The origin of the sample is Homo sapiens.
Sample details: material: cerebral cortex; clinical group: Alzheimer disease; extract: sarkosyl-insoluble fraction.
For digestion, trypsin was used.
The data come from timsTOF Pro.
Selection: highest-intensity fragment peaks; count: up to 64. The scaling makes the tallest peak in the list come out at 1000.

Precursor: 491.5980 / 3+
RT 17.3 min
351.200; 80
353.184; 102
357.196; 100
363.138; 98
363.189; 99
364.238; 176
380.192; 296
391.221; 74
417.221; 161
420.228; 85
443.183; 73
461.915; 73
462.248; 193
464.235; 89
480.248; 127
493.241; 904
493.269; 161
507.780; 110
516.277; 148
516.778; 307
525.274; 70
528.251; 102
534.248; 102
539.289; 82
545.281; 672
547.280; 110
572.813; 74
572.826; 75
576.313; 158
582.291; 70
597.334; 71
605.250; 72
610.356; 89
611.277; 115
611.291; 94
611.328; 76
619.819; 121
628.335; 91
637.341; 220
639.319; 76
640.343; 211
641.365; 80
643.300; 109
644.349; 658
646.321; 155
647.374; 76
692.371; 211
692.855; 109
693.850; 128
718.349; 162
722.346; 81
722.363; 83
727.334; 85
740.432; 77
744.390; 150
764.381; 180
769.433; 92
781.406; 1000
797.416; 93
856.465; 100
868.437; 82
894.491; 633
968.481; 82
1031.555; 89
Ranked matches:
#1 AQELHLHVQQNR [99%]
Modifications: none
Elemental formula: C62H101N23O19
Monoisotopic mass: 1471.7644 Da
Share of listed intensity explained: 43%
Measured neutral mass: 1471.772 Da
Order taken from the database: A1-Q2, Q10-R12
Fragment annotation:
781.406,y6
545.281,y4
644.349,y5
894.491,y7
380.192,internal ELH
637.341,y10^2+
692.371,b6
764.381,y6-NH3
417.221,y3
516.277,y8^2+
692.855,y11-NH3^2+
528.251,y4-NH3
628.335,y10-H2O^2+
1031.555,y8
572.826,y9^2+